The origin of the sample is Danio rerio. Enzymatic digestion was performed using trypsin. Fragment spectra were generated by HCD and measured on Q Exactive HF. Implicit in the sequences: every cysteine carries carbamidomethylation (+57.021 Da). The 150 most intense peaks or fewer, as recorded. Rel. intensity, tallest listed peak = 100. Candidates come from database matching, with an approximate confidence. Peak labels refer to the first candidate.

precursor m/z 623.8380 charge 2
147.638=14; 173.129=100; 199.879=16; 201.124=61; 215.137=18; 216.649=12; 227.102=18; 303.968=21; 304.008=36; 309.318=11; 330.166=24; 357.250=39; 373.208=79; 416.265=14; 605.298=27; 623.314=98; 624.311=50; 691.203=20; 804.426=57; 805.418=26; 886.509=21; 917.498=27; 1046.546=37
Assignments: 357.250: y3 +PLK | 804.426: y7 | 917.498: y8 +I | 1046.546: y9 +E | 201.124: b2 +SL | 330.166: b3 +E | 173.129: a2
Top hit: SLEIGQDFPLK
Conf.: high, 90%
PTMs: none; Elemental formula: C57H91N13O18; Matched intensity: 42%; Bond coverage: 4 of 10; Source protein: Regulator of G-protein signaling 9-binding protein (si:ch73-167i17.6, A0A8M2BH52); Residues: 96-106; Species: Danio rerio